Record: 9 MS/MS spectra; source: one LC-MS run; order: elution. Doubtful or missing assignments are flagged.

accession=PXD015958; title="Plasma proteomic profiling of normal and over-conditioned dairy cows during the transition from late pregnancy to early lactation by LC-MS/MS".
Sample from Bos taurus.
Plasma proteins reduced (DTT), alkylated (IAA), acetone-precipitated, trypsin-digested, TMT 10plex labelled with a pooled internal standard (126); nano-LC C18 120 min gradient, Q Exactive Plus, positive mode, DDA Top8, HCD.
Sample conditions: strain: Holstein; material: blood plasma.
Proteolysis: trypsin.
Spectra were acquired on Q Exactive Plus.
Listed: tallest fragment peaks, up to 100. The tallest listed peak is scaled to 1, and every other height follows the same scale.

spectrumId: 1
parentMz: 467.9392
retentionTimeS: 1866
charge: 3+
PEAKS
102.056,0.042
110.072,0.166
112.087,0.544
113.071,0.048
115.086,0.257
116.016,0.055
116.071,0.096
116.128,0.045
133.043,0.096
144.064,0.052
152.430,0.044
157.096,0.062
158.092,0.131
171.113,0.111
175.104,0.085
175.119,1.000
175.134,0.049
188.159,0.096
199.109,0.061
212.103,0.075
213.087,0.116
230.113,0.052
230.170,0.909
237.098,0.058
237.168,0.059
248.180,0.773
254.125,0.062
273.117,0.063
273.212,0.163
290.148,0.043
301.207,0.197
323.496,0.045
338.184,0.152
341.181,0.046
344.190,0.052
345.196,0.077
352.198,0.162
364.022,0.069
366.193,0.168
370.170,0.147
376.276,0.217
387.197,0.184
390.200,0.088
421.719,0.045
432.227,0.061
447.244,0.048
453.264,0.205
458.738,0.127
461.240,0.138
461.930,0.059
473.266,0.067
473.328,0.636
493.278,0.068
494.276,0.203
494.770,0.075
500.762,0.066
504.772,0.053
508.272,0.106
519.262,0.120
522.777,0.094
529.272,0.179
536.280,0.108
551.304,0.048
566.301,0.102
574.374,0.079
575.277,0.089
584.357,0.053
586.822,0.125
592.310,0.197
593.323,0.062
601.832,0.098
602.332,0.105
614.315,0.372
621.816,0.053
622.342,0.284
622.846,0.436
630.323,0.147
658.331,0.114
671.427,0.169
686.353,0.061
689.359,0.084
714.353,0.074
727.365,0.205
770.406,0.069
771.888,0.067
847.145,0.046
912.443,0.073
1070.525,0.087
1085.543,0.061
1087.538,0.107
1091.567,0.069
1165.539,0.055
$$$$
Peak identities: y1 = 376.276, y2 = 473.328, y2^2+ = 237.168, y3 = 574.374, y4 = 671.427, y7^2+ = 551.304, b1 = 301.207, b2 = 461.240, b3 = 575.277, b4^2+ = 366.193, b4-NH3 = 714.353, a1 = 273.212, precursor-H2O^3+ = 461.930, imm R-NH3 = 112.087, imm C(cam) = 133.043, intact tag = 230.170
Candidates:
1) [TMT6plex]-AC[Carbamidomethyl]NRPTPK[TMT6plex] [near certain, 99%]

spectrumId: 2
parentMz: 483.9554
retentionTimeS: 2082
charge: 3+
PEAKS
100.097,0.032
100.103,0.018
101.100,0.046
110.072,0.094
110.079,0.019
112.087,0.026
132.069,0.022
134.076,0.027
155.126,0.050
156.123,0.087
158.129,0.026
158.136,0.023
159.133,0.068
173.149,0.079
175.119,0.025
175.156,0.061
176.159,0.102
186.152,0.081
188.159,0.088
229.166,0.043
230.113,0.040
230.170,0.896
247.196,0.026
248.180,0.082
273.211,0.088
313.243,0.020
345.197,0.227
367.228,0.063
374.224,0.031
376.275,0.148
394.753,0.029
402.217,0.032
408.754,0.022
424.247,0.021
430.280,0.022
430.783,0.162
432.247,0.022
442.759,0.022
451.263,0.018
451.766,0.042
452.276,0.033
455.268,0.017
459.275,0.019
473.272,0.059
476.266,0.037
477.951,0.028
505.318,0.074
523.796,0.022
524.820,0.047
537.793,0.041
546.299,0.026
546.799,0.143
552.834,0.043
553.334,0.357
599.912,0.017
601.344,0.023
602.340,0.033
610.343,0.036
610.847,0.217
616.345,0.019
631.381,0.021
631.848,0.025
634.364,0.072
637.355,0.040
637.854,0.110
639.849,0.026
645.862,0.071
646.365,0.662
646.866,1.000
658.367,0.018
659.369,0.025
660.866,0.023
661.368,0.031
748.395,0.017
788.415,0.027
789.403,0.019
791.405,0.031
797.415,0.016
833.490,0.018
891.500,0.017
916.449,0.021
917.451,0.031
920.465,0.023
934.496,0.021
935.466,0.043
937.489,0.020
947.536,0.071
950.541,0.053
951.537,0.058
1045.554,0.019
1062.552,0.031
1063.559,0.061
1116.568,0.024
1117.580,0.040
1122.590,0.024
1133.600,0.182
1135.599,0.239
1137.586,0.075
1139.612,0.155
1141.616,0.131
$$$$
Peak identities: y1 = 376.275, y2 = 505.318, y5^2+ = 524.820, y6^2+ = 553.334, b1 = 345.197, b2 = 402.217, b5^2+ = 473.272, b6^2+ = 537.793, a2 = 374.224, precursor-H2O^3+ = 477.951, intact tag = 230.170
Candidates:
1) [TMT6plex]-DGEK[TMT6plex]GEK[TMT6plex] [likely, 70%]
2) anything else [long shot, 30%]

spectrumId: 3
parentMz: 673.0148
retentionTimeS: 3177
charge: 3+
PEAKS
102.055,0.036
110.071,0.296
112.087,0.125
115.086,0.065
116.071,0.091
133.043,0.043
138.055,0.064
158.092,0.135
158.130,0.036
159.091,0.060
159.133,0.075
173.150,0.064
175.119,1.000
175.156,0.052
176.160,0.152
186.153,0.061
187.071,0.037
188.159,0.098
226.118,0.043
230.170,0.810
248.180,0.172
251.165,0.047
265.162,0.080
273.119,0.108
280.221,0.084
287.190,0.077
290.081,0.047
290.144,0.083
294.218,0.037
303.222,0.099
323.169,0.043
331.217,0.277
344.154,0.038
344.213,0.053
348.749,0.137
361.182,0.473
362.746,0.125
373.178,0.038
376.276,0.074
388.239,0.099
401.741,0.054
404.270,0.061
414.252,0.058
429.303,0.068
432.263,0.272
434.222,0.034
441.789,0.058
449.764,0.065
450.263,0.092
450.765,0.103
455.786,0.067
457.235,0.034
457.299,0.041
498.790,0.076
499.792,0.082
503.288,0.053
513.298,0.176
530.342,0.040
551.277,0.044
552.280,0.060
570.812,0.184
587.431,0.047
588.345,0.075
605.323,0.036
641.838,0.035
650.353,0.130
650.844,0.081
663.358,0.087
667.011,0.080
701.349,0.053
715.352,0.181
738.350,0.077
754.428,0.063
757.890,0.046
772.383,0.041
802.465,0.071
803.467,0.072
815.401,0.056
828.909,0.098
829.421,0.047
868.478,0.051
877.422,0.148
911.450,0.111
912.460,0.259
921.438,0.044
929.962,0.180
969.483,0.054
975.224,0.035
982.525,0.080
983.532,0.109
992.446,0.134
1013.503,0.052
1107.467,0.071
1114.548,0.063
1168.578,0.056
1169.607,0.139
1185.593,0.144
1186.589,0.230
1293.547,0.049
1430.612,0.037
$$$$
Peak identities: y1 = 175.119, y5 = 588.345, y7 = 877.422, y8 = 992.446, y9 = 1107.467, y10 = 1293.547, y11 = 1430.612, b1 = 587.431, b1^2+ = 294.218, b2^2+ = 362.746, b3^2+ = 455.786, b4^2+ = 513.298, b5^2+ = 570.812, b7^2+ = 715.352, b9^2+ = 828.909, y1-NH3 = 158.092, precursor-H2O^3+ = 667.011, imm E = 102.055, imm H = 110.071, imm R-NH3 = 112.087, imm C(cam) = 133.043, imm W = 159.091, intact tag = 230.170
Candidates:
1) [TMT6plex]-K[TMT6plex]HWDDC[Carbamidomethyl]ELNVSR [near certain, 99%]

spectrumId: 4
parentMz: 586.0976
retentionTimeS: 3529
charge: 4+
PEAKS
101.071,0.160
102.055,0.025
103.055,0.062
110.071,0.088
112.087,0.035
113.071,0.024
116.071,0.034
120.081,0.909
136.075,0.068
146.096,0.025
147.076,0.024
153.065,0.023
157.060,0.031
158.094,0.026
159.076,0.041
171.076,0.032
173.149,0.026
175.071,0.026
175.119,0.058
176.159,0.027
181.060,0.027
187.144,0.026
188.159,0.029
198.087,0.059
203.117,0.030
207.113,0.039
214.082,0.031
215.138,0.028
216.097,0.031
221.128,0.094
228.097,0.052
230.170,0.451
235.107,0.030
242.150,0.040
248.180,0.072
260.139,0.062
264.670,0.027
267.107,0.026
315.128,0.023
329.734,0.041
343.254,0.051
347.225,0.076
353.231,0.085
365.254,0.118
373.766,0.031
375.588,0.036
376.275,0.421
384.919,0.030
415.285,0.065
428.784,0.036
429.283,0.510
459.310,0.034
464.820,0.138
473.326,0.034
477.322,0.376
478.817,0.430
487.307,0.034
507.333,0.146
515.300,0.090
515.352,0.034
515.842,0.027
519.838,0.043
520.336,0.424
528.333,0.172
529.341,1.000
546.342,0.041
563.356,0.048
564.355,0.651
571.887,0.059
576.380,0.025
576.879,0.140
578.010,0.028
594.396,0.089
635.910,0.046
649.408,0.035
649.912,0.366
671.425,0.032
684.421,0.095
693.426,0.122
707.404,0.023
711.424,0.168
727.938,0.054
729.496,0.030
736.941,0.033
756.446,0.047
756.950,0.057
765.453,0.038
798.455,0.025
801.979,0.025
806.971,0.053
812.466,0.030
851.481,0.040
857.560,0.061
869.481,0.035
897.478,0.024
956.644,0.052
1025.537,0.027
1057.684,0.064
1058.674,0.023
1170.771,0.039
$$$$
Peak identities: y1 = 376.275, y2 = 477.322, y3 = 564.355, y4 = 711.424, y5 = 812.466, y6 = 869.481, b2^2+ = 329.734, b3 = 729.496, b3^2+ = 365.254, b4 = 857.560, b4^2+ = 429.283, b5^2+ = 478.817, b6 = 1057.684, b6^2+ = 529.341, b7 = 1170.771, b8^2+ = 649.912, b9^2+ = 693.426, b10^2+ = 736.941, b11^2+ = 765.453, y2-H2O = 459.310, y3-H2O = 546.342, y6-H2O = 851.481, y8-H2O = 1025.537, b6-H2O^2+ = 520.336, b7-H2O^2+ = 576.879, b9-H2O^2+ = 684.421, b10-H2O^2+ = 727.938, b11-H2O^2+ = 756.446, b11-NH3^2+ = 756.950, b12-H2O^2+ = 806.971, int. SS-CO = 147.076, int. SS-H2O = 157.060, int. GT = 159.076, int. SS = 175.071, int. TI-CO = 187.144, int. QS-H2O = 198.087, int. FS-CO = 207.113, int. TI = 215.138, int. QS = 216.097, int. FS = 235.107, int. IQ = 242.150, imm Q = 101.071, imm F = 120.081, intact tag = 230.170
Candidates:
1) [TMT6plex]-K[TMT6plex]AAQVTIQSSGTFSTK[TMT6plex] [near certain, 99%]

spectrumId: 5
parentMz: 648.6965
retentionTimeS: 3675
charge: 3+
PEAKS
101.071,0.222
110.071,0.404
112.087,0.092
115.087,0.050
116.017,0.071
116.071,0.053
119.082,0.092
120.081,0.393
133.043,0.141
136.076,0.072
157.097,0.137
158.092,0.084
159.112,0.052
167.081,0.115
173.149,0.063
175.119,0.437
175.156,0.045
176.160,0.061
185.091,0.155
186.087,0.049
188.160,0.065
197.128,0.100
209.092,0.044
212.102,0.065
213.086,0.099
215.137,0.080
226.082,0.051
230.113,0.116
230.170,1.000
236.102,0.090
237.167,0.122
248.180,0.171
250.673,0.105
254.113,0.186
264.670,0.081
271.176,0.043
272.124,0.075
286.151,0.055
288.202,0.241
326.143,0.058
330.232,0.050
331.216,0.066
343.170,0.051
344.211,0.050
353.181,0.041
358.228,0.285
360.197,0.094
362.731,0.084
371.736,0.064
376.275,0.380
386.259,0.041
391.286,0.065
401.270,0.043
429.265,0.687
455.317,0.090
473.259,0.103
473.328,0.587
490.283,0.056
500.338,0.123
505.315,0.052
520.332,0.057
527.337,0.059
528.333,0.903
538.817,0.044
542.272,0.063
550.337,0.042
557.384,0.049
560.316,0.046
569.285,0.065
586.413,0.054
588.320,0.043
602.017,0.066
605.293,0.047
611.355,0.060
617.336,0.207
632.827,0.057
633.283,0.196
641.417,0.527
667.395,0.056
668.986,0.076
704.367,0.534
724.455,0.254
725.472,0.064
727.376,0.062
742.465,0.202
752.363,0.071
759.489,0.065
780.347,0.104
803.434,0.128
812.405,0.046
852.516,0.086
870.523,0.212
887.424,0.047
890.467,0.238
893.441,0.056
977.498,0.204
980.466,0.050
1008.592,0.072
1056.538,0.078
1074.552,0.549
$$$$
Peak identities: y1 = 175.119, y3 = 360.197, y5 = 560.316, y6 = 617.336, y7 = 704.367, y8 = 803.434, y9 = 890.467, y10 = 977.498, y11 = 1074.552, b1 = 358.228, b2 = 429.265, b3 = 528.333, b4 = 641.417, b5 = 742.465, b6 = 870.523, y1-NH3 = 158.092, y2-NH3 = 286.151, y3-NH3 = 343.170, y11-H2O = 1056.538, b5-H2O = 724.455, b6-H2O = 852.516, a1 = 330.232, a2 = 401.270, a3 = 500.338, int. PS-CO = 157.097, int. PS-H2O = 167.081, int. PS = 185.091, int. GQ = 186.087, int. LT-H2O = 197.128, int. TQ-H2O = 212.102, int. LT = 215.137, int. TQ = 230.113, int. PSS-H2O = 254.113, int. PSS = 272.124, imm Q = 101.071, imm R-NH3 = 112.087, intact tag = 230.170
Candidates:
1) [TMT6plex]-QAVLTQPSSVSGSLGQR [near certain, 99%]
Further peaks fit a co-eluting peptide: [TMT6plex]-NEC[Carbamidomethyl]FLSHK[TMT6plex]DDSPDLPK[TMT6plex], charge 4, m/z 648.10; its peaks: y1 = 376.275, y2 = 473.328, y3 = 586.413, b3 = 633.283, b5 = 893.441, b6 = 980.466

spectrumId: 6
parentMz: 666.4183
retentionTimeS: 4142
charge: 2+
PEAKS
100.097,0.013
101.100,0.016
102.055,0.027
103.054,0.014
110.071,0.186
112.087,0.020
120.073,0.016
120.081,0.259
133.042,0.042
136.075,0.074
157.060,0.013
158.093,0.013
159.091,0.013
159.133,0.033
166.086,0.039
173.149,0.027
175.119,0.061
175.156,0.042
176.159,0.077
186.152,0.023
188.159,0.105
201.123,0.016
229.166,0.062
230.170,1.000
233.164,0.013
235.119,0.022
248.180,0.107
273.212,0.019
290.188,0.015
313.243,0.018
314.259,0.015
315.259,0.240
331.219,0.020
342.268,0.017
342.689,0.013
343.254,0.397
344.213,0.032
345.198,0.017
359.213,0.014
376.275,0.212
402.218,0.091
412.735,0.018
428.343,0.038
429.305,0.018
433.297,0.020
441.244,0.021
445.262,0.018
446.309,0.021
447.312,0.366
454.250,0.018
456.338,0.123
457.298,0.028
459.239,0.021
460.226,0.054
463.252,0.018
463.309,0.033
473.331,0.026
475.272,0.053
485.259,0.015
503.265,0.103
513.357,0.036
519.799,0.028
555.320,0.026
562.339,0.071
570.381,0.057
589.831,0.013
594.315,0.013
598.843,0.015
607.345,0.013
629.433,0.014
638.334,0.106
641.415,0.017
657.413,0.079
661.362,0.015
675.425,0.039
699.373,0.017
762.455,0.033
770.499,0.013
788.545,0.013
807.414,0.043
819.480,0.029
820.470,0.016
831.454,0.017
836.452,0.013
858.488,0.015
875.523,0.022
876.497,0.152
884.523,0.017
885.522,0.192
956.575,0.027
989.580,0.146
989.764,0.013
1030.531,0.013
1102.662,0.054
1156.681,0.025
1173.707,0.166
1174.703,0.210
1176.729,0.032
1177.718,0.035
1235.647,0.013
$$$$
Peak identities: y1 = 376.275, y2 = 447.312, y3 = 562.339, y4 = 675.425, y5 = 762.455, y6 = 819.480, y7 = 876.497, y8 = 989.580, b1 = 343.254, b2 = 456.338, b3 = 513.357, b4 = 570.381, b5 = 657.413, b6 = 770.499, b7 = 885.522, y2-H2O = 429.305, y7-H2O = 858.488, a1 = 315.259, a2 = 428.343, intact tag = 230.170
Candidates:
1) [TMT6plex]-IIGGSLDAK[TMT6plex] [near certain, 99%]

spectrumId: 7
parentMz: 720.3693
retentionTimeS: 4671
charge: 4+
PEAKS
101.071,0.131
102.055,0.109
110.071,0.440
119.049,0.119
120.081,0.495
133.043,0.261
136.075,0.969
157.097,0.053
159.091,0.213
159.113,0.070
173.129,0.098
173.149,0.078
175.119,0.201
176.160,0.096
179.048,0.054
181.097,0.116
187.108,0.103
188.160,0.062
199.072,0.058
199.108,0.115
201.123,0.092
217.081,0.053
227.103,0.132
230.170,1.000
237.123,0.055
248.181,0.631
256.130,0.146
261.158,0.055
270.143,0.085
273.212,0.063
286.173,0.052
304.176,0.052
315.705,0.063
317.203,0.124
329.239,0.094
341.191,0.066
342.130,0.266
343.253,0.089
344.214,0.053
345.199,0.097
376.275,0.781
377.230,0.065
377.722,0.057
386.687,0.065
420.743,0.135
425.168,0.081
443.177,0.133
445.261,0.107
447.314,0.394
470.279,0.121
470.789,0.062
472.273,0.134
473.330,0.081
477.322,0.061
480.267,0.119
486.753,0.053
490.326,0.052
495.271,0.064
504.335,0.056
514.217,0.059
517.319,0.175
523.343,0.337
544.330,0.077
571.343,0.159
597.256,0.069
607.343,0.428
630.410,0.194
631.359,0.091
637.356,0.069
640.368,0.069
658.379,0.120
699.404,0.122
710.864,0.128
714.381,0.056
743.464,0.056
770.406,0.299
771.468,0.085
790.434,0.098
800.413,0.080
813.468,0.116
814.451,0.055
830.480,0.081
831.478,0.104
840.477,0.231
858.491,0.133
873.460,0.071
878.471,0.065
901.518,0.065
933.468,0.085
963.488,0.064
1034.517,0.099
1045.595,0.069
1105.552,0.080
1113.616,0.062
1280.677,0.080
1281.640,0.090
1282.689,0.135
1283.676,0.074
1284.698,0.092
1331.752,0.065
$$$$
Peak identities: y1 = 376.275, y2 = 447.314, y3 = 607.343, y3^2+ = 304.176, y4 = 770.406, y5 = 933.468, y6 = 1034.517, y7 = 1105.552, y21^2+ = 1281.640, b1 = 317.203, b2 = 445.261, b3 = 544.330, b4 = 631.359, b6 = 831.478, b11 = 1331.752, b6-H2O = 813.468, b6-NH3 = 814.451, b9-H2O = 1113.616, int. PED = 342.130, int. TPED = 443.177, int. PEDTA = 514.217, imm Q = 101.071, imm E = 102.055, imm C(cam) = 133.043, imm Y = 136.075, intact tag = 230.170
Candidates:
1) [TMT6plex]-SQVSLSVSNVTPEDTATYYC[Carbamidomethyl]AK[TMT6plex] [near certain, 99%]

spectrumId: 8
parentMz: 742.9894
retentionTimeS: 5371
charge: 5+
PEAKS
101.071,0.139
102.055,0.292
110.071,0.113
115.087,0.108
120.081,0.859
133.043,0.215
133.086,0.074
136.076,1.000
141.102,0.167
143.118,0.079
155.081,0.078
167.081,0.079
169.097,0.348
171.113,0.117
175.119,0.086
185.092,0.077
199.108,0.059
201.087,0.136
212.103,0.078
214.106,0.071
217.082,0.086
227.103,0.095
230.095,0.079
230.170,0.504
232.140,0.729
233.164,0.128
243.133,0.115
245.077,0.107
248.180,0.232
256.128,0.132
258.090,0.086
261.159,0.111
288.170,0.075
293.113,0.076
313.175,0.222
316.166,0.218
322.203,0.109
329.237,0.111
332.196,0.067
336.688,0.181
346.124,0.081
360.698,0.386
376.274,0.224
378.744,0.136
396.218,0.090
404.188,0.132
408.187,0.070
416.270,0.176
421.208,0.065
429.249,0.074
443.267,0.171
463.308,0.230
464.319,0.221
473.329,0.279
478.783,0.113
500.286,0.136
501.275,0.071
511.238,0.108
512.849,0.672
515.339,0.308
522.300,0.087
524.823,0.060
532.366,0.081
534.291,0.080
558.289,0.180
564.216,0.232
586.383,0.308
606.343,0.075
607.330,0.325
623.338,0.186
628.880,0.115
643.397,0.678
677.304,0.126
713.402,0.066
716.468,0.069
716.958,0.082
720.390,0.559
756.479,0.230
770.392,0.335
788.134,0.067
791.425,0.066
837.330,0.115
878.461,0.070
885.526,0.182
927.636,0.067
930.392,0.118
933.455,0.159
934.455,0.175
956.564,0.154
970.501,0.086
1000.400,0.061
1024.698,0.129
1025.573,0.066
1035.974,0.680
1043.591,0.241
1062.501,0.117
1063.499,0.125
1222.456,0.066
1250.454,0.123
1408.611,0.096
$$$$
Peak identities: y1 = 175.119, y2 = 232.140, b1 = 329.237, b2 = 416.270, b3 = 515.339, b4 = 643.397, b5 = 756.479, b6 = 885.526, b7 = 956.564, b8 = 1043.591, b8-H2O = 1025.573, int. ASP = 256.128, int. PAF = 316.166, int. AFL = 332.196, int. PAFL = 429.249, int. PAFLA = 500.286, int. PEK[TMT6plex]E = 713.402, int. PEK[TMT6plex]EQE = 970.501, imm Q = 101.071, imm E = 102.055, imm F = 120.081, imm C(cam) = 133.043, imm Y = 136.076, intact tag = 230.170
Candidates:
1) [TMT6plex]-VSVQLEASPAFLAVPEK[TMT6plex]EQETYC[Carbamidomethyl]IC[Carbamidomethyl]GNGR [very likely, 90%]
Further peaks fit a co-eluting peptide: [TMT6plex]-VYDYYETDEFAVAEYSAPC[Carbamidomethyl]SK[TMT6plex], charge 4, m/z 742.10; its peaks: y1 = 376.274, y2 = 463.308, b3 = 607.330, y3 = 623.338, y4 = 720.390, b4 = 770.392, y5 = 791.425, y6 = 878.461, b5 = 933.455, b6 = 1062.501

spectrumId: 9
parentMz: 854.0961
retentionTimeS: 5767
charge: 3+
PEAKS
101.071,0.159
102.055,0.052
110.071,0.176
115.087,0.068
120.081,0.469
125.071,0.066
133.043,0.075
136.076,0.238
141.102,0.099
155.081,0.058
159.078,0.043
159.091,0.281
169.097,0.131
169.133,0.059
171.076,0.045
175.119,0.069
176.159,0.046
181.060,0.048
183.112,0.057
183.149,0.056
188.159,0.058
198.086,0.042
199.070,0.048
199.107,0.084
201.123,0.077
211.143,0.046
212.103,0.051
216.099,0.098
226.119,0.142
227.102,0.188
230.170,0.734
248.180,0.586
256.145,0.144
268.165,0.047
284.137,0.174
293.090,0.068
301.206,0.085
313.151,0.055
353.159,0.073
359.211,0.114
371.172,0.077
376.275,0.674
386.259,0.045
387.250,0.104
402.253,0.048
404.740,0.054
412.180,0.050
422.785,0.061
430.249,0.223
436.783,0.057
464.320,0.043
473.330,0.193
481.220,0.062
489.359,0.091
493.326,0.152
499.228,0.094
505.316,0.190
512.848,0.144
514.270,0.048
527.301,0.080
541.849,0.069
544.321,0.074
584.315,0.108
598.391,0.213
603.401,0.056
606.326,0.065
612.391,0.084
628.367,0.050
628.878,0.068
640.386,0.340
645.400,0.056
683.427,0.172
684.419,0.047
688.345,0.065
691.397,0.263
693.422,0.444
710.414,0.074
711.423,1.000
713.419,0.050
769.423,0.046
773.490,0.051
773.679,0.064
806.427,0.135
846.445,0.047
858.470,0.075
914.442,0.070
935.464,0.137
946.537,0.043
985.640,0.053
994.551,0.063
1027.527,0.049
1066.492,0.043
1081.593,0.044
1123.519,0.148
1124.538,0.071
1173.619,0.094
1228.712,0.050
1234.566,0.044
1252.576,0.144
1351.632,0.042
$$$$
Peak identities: y1 = 376.275, y2 = 505.316, y3 = 691.397, y4 = 806.427, y5 = 935.464, y6 = 1066.492, y7 = 1123.519, y8 = 1252.576, y9 = 1351.632, b1 = 301.206, b2 = 430.249, b3 = 527.301, b4 = 640.386, b5 = 711.423, b7 = 994.551, b8 = 1081.593, y8-H2O = 1234.566, a2 = 402.253, a4 = 612.391, a5 = 683.427, int. PWS-H2O = 353.159, int. PWS = 371.172, int. PWSQ = 499.228, imm Q = 101.071, imm E = 102.055, imm W = 159.091, intact tag = 230.170
Candidates:
1) [TMT6plex]-AEPLAPWSQVEGMEDWEK[TMT6plex] [near certain, 99%]